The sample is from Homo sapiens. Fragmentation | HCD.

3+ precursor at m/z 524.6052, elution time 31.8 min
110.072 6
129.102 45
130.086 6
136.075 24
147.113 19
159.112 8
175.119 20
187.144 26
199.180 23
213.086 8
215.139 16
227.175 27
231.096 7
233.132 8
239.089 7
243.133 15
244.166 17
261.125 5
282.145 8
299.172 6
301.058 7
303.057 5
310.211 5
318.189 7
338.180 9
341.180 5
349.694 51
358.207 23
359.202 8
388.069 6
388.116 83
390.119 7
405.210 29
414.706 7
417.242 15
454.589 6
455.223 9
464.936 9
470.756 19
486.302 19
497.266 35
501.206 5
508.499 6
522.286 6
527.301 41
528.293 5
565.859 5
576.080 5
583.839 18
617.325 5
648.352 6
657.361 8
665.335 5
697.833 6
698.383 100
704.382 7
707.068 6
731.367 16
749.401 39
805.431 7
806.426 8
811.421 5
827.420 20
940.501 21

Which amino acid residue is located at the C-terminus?
K (lysine).

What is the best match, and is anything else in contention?
EEM(ox)IILEPDKNPK, probability 0.99

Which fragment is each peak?
y1+ (147.11); y2+ (244.17); y3+ (358.21); y4+ (486.30); y6+ (698.38); y6++ (349.69); y7+ (827.42); y8+ (940.50); y8++ (470.76); y9++ (527.30); y10++ (583.84); y11++ (657.36); y1-H2O+ (129.10); y1-NH3+ (130.09); y3-NH3+ (341.18); y7-H2O++ (405.21); y11-H2O++ (648.35); b3-H2O+ (388.12); b4-H2O+ (501.21); a2+ (231.10); II-CO internal (199.18); PD internal (213.09); LE-CO internal (215.14); II internal (227.18); M(ox)I-CO internal (233.13); LE internal (243.13); M(ox)I internal (261.13); PDKN internal (455.22)

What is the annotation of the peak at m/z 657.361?
Ion y11++ is the peak at m/z 657.361: the last 11 residues (MIILEPDKNPK), charge 2+.

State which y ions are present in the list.
y1, y2, y3, y4, y6, y7, y8, y9, y10 and y11.

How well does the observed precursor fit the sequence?
The m/z calculates to 524.6044, so the error is +1.6 ppm.